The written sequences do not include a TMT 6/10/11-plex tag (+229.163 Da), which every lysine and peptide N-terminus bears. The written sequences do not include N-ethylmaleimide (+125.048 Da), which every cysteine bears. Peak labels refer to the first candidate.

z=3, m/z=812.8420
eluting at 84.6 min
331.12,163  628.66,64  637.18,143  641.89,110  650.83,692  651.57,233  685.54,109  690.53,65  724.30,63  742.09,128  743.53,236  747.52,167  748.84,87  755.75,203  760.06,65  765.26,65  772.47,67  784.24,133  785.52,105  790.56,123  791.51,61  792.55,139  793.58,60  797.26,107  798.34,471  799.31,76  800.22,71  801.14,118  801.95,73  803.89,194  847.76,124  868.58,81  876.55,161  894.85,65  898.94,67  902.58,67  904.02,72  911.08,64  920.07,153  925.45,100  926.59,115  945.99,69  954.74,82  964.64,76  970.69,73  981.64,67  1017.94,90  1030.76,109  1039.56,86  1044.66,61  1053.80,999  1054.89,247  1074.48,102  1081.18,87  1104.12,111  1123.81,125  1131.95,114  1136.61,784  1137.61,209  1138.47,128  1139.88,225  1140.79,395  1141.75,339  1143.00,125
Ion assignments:
| m/z | ion |
|---|---|
| 685.54 | y6 |
| 798.34 | y7 |
| 926.59 | y9 |
| 1039.56 | y10 |
| 1136.61 | y11 |
| 803.89 | y13^2 |
| 847.76 | y14^2 |
| 904.02 | y15^2 |
| 954.74 | y16^2 |
| 1053.80 | y18^2 |
| 331.12 | b1 |
| 743.53 | b5 |
| 650.83 | b8^2 |
| 876.55 | b13^2 |
| 920.07 | b14^2 |
| 1017.94 | b16^2 |
| 1074.48 | b17^2 |
| 1131.95 | b18^2 |
| 1044.66 | y18-H2O^2 |
| 925.45 | b7-H2O |
| 690.53 | b9-H2O^2 |
| 911.08 | b14-H2O^2 |
| 799.31 | y7+i |
| 1137.61 | y11+i |
Candidates:
#1 TPTTLSIKPLGAISPVLNR	99%
Mods: only the fixed ones
Elemental formula: C105[13C]8H196N26[15N]2O30
Monoisotopic mass: 2435.4881 Da
Precursor mass error: +6.6 ppm
Explained intensity: 52%
Cleavages seen: 14 of 18
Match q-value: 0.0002
Protein: PDZ domain-containing protein 8 (Pdzd8, B9EJ80)
Position in protein: 519-537
Species: Mus musculus
Order not fixed by the main ion series: P2-T3, I7-K8, G11-A12, P15-V16

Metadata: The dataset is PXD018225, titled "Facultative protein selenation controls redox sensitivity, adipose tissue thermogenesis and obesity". organism=Mus musculus. The protease used was trypsin. Measured on LTQ Orbitrap Velos (CID). Expect fragment mass errors of up to 0.5 m/z.